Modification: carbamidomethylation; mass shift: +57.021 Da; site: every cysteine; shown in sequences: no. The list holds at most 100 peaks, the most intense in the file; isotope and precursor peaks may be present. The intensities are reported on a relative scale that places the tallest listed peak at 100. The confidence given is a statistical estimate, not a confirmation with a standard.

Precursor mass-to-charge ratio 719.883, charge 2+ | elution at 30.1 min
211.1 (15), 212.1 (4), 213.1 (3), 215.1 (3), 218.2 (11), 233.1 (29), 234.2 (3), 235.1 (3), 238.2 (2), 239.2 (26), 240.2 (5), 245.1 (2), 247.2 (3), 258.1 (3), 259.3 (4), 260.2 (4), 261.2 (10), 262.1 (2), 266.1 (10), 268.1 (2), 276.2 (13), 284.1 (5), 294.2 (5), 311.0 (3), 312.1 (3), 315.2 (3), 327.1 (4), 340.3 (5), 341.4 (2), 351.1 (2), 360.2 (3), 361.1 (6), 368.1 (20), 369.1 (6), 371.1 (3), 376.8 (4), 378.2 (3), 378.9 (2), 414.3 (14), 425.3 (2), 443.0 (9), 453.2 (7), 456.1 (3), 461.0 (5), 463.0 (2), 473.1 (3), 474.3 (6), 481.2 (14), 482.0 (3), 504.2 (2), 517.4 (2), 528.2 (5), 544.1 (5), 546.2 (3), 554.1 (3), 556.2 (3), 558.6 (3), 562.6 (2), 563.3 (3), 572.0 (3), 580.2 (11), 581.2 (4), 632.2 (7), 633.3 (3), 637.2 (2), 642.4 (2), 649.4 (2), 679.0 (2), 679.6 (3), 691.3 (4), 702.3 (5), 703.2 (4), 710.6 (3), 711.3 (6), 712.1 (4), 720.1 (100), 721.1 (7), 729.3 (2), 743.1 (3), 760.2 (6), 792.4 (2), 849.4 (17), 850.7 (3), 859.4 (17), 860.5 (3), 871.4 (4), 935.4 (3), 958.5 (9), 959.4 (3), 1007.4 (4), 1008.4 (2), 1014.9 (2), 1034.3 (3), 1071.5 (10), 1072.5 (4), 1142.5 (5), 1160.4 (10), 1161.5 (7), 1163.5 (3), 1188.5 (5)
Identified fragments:
mz,ion
276.2,y_2
504.2,y_4
632.2,y_6
760.2,y_7
859.4,y_8
958.5,y_9
1071.5,y_10
368.1,b_3
481.2,b_4
580.2,b_5
935.4,b_9
1163.5,b_11
351.1,b_3-NH3
563.3,b_5-NH3
453.2,a_4
369.1,b_3 M+1
581.2,b_5 M+1
633.3,y_6 M+1
860.5,y_8 M+1
959.4,y_9 M+1
1072.5,y_10 M+1
Proposed peptide: QQE(-h2o)IVVQGAVETR
Certainty: 90%
PTMs: dehydration on E3; Theoretical neutral mass: 1437.7576 Da; Intensity explained: 24%; Bonds covered: 7 of 12; From protein: DNA-directed RNA polymerase subunit beta' (rpoC, P37871); Location: 988-1000; Species: Bacillus subtilis; Neutral mass: 1437.751 Da

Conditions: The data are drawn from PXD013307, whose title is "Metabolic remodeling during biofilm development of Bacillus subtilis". Sampled organism(s): Bacillus subtilis subsp. subtilis NCIB 3610 = ATCC 6051 = DSM 10. Sample details: strain: NCIB 3610; material: pellicle biofilm cells; time: 28 h. The proteins were cleaved with trypsin. Peptides were fragmented with HCD. Fragments were measured at unit resolution, so match them within 0.5 m/z.